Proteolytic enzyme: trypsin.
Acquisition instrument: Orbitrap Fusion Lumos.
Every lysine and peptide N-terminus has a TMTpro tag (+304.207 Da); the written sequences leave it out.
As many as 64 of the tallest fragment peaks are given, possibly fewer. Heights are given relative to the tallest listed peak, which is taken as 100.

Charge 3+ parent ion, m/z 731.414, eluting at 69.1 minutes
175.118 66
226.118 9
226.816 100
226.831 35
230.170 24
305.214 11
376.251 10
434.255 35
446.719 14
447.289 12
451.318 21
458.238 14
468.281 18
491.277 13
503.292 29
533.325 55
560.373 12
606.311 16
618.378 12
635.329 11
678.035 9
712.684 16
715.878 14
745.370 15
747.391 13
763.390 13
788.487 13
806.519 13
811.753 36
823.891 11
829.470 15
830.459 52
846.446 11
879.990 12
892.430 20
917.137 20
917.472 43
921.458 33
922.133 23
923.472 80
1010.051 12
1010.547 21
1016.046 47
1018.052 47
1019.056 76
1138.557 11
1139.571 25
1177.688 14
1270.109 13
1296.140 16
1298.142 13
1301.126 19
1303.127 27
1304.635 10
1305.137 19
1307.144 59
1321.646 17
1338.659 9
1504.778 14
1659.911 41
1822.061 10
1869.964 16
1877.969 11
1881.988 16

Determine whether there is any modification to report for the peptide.
No, none.

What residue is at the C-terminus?
Residue: arginine (R).

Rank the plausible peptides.
EVPQAWLEEAQKR, probability 99%

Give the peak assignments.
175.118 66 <y1>
226.118 9 <?>
226.816 100 <?>
226.831 35 <?>
230.170 24 <?>
305.214 11 <intact tag>
376.251 10 <?>
434.255 35 <b1>
446.719 14 <?>
447.289 12 <?>
451.318 21 <?>
458.238 14 <?>
468.281 18 <y5 2+>
491.277 13 <?>
503.292 29 <?>
533.325 55 <b2>
560.373 12 <?>
606.311 16 <?>
618.378 12 <?>
635.329 11 <?>
678.035 9 <?>
712.684 16 <?>
715.878 14 <?>
745.370 15 <?>
747.391 13 <?>
763.390 13 <?>
788.487 13 <?>
806.519 13 <y4>
811.753 36 <?>
823.891 11 <?>
829.470 15 <b5>
830.459 52 <y11 2+>
846.446 11 <?>
879.990 12 <y12 2+>
892.430 20 <?>
917.137 20 <?>
917.472 43 <?>
921.458 33 <?>
922.133 23 <?>
923.472 80 <?>
1010.051 12 <?>
1010.547 21 <?>
1016.046 47 <?>
1018.052 47 <?>
1019.056 76 <?>
1138.557 11 <?>
1139.571 25 <?>
1177.688 14 <y7>
1270.109 13 <?>
1296.140 16 <?>
1298.142 13 <?>
1301.126 19 <?>
1303.127 27 <?>
1304.635 10 <?>
1305.137 19 <?>
1307.144 59 <?>
1321.646 17 <?>
1338.659 9 <?>
1504.778 14 <?>
1659.911 41 <y11>
1822.061 10 <?>
1869.964 16 <?>
1877.969 11 <?>
1881.988 16 <?>